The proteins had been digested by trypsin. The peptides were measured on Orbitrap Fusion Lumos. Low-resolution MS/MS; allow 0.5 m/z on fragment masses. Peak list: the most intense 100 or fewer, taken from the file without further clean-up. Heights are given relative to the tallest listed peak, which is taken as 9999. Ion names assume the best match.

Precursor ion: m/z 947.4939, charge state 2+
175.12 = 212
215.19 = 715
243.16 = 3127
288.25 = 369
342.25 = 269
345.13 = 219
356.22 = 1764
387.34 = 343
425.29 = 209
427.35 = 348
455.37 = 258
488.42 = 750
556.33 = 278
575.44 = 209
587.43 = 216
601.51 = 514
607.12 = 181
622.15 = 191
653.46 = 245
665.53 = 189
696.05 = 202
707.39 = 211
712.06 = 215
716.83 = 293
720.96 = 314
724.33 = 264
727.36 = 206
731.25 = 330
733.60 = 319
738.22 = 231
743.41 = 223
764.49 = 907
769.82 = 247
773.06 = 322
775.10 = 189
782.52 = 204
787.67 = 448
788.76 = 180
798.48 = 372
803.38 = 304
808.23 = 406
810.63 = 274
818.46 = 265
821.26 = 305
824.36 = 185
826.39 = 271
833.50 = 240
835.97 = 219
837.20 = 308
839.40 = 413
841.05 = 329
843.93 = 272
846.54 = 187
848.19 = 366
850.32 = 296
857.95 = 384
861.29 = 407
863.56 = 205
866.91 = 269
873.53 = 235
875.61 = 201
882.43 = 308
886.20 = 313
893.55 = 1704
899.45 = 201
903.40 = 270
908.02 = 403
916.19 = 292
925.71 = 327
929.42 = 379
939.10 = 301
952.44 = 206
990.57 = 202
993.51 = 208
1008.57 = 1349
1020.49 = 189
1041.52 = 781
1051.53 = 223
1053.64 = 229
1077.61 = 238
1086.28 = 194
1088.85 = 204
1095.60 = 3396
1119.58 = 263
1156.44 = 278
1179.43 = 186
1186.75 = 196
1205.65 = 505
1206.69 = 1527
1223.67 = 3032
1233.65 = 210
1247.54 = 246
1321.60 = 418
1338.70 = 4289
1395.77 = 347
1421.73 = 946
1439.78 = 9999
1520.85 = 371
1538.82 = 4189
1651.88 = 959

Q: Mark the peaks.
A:
175.12 → y(1)
215.19 → a(2)
243.16 → b(2)
288.25 → y(2)
356.22 → b(3)
387.34 → y(3)
427.35 → a(4)
455.37 → b(4)
488.42 → y(4)
556.33 → b(5)
601.51 → y(5)
653.46 → b(6)-H2O
764.49 → y(6)
782.52 → b(7)-NH3
875.61 → y(7)-H2O
893.55 → y(7)
990.57 → y(8)-H2O
1008.57 → y(8)
1077.61 → y(9)-H2O
1095.60 → y(9)
1205.65 → y(10)-H2O
1206.69 → y(10)-NH3
1223.67 → y(10)
1321.60 → y(11)-NH3
1338.70 → y(11)
1421.73 → y(12)-H2O
1439.78 → y(12)
1520.85 → y(13)-H2O
1538.82 → y(13)
1651.88 → y(14)

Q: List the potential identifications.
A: IEIVTDQSDEYLTVLR
Estimated probability: 0.99

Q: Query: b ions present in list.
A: b2, b3, b4 and b5.

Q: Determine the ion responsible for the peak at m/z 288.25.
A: That's y(2) at m/z 288.25, in other words the last 2 residues (LR), charge 1+.

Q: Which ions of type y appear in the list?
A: y1, y2, y3, y4, y5, y6, y7, y8, y9, y10, y11, y12, y13 and y14.

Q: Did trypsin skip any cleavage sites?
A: No, none.